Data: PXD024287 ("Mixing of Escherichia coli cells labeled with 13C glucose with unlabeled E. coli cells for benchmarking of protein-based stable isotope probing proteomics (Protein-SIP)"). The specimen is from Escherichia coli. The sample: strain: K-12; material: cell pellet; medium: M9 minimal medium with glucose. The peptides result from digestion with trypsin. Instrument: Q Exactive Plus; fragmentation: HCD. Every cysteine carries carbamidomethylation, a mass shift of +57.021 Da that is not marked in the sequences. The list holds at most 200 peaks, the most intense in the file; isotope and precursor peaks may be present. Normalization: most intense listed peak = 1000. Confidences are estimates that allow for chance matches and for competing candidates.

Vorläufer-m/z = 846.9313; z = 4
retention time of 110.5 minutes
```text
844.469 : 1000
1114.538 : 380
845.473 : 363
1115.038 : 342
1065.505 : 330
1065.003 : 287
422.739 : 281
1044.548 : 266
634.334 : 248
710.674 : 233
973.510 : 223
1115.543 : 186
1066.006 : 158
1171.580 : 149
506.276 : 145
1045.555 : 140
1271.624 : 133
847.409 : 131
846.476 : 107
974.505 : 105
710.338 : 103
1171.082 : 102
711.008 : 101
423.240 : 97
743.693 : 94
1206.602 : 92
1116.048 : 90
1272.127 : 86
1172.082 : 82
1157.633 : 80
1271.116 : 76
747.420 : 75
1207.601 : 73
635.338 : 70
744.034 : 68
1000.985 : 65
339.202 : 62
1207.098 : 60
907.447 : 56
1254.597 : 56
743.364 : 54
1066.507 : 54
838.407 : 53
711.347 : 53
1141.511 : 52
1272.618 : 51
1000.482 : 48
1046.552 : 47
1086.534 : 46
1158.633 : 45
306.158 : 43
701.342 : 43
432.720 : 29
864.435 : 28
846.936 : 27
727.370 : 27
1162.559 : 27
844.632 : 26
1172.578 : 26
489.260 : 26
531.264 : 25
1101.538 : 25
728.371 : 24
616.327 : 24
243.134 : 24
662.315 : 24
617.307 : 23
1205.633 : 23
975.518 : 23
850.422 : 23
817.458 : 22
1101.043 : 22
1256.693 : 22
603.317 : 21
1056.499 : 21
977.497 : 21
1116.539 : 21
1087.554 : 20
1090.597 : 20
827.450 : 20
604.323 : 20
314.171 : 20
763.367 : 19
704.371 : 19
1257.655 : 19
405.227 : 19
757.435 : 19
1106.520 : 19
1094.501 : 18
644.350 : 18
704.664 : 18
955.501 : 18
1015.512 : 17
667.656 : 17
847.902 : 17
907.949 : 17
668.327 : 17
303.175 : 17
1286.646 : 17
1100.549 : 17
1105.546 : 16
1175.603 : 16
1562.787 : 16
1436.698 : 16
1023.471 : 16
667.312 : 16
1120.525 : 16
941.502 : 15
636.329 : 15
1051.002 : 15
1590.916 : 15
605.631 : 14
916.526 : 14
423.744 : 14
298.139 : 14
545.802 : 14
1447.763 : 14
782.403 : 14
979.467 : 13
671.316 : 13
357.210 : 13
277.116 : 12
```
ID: LEVNRDHLLDELDHNWEVLAEPIQTVMR
How sure: high, 99%
Modified residues: none
Calculated mass: 3383.6932 Da
Mass error: +0.8 ppm
Bond coverage: 21 of 27
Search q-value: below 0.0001
From protein: Adenylosuccinate lyase (purB, P0AB89)
Residues: 367-394
Neutral mass: 3383.696 Da
Stretches of unproven order: L1-E2, V3-D6, E11-L12, M27-R28
Ion assignments: b2 (243.134), int. AEP (298.139), y2 (306.158), int. LAE (314.171), int. PIQ (339.202), y3 (405.227), y7 2+ (422.739), y7 2+ isotope (423.240), y7 2+ 2nd isotope (423.744), b7 2+ (432.720), b8 2+ (489.260), y4 (506.276), b9 2+ (545.802), b10 2+ (603.317), y5-H2O (616.327), y5-NH3 (617.307), y5 (634.334), y5 isotope (635.338), b17 3+ (710.338), b17 3+ isotope (710.674), b17 3+ 2nd isotope (711.008), b17 3+ 3rd isotope (711.347), b6 (727.370), b6 isotope (728.371), b18 3+ (743.364), b18 3+ isotope (743.693), b18 3+ 2nd isotope (744.034), y6 (747.420), y7-NH3 (827.450), y7 (844.469), y7 isotope (845.473), y7 2nd isotope (846.476), b14 2+ (850.422), b7 (864.435), b15 2+ (907.447), b15 2+ isotope (907.949), y8-H2O (955.501), y8 (973.510), b16 2+ (1000.482), b16 2+ isotope (1000.985), y9 (1044.548), y9 isotope (1045.555), y9 2nd isotope (1046.552), b17-NH3 2+ (1056.499), b17 2+ (1065.003), b17 2+ isotope (1065.505), b17 2+ 2nd isotope (1066.006), b17 2+ 3rd isotope (1066.507), b9 (1090.597), b18 2+ (1114.538), b18 2+ isotope (1115.038), b18 2+ 2nd isotope (1115.543), b18 2+ 3rd isotope (1116.048), y10 (1157.633), y10 isotope (1158.633), b19-NH3 2+ (1162.559), b19 2+ (1171.082), b19 2+ isotope (1171.580), b19 2+ 2nd isotope (1172.082), b19 2+ 3rd isotope (1172.578), b10 (1205.633), b20 2+ (1206.602), b20 2+ isotope (1207.098), b20 2+ 2nd isotope (1207.601), y11 (1256.693), b21 2+ (1271.116), b21 2+ isotope (1271.624), b21 2+ 2nd isotope (1272.127), b21 2+ 3rd isotope (1272.618), b12 (1447.763), b13 (1562.787)